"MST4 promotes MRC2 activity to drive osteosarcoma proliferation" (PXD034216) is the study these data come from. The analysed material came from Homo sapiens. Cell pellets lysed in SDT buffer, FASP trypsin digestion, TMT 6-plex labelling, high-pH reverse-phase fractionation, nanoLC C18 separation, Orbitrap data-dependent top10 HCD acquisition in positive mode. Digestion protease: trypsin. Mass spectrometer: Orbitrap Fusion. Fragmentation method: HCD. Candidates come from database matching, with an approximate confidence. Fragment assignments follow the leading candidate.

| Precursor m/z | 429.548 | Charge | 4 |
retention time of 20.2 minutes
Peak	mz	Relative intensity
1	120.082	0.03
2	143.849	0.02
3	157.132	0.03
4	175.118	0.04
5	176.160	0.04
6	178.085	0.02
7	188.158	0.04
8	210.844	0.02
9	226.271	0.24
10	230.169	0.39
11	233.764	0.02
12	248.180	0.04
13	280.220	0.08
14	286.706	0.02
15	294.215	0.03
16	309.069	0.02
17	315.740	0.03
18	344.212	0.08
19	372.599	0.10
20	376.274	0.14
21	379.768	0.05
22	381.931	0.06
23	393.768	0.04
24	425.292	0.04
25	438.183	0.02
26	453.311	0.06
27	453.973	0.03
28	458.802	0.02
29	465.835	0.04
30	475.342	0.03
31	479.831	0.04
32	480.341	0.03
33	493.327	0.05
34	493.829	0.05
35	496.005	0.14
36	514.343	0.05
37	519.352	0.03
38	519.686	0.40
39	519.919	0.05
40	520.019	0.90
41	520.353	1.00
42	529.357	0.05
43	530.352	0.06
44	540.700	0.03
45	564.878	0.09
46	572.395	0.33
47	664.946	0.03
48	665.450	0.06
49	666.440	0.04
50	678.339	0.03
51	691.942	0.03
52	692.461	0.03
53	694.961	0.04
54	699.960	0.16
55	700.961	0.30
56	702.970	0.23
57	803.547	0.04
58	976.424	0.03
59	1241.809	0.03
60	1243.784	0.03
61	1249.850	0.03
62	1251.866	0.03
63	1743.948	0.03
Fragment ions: whole tag 230.169, b1^2+ 294.215, y1 376.274, b4^3+ 381.931, b3^2+ 393.768, parent-NH3^4+ 425.292, y2 475.342, y5^2+ 529.357, y6^2+ 564.878, y3 572.395
Likeliest peptide: [+229.1629]-K[+229.1629]AQK[+229.1629]PVK[+229.1629] (fairly high)
Modified residues: a TMT 6/10/11-plex tag on the N-terminus, a TMT 6/10/11-plex tag on K1, a TMT 6/10/11-plex tag on K4 and a TMT 6/10/11-plex tag on K7
Elemental formula: C68[13C]16H147N15[15N]4O17
Calculated monoisotopic mass: 1714.1641 Da
Taxon: Homo sapiens